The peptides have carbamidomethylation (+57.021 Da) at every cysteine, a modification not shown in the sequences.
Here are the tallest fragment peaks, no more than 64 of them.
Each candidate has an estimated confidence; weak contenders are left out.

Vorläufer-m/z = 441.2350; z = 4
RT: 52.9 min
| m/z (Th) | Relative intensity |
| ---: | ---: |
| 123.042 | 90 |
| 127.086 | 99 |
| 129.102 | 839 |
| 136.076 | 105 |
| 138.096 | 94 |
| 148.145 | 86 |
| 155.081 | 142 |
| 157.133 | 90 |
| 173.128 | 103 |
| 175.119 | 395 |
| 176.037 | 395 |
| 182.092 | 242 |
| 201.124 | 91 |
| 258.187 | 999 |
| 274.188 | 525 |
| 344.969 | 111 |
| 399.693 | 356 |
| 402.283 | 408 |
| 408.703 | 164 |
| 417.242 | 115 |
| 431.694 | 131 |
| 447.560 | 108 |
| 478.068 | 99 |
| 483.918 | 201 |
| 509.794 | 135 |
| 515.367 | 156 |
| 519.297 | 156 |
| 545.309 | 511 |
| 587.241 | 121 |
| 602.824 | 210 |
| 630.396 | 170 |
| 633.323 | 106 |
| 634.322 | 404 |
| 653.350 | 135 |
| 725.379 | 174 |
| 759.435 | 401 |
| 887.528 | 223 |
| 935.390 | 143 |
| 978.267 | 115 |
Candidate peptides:
1. QAIGSTDAMKEDLKVR: 0.99
PTMs: none
Molecular formula: C73H128N22O26S
Calculated mass: 1760.9091 Da
Bond coverage: 12 of 15
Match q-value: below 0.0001
From protein: Trigger factor (tig, P80698)
Species: Bacillus subtilis
Peak identities:
y4(2+): 258.187
y2: 274.188
y9(2+): 545.309
y3: 402.283
y6: 759.435
y1: 175.119
b2-18: 182.092
y7: 887.528
y10(2+): 602.824
y13(3+): 483.918
y13(2+): 725.379
y5: 630.396
y4: 515.367
y8(2+): 509.794
y11(2+): 653.350

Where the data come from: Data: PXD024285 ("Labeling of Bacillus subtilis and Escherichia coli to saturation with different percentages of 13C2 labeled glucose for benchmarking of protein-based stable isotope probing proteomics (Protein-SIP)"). The study covers Escherichia coli and Bacillus subtilis subsp. subtilis 6051-HGW. The sample: strain: ATCC 6051; material: cells; medium: Bacillus minimal medium with glucose; treatment: glucose-2-13C labeling; dose: 0% 13C2 glucose (natural abundance). Digestion of the proteins employed trypsin. Instrument: Q Exactive Plus; fragmentation: HCD.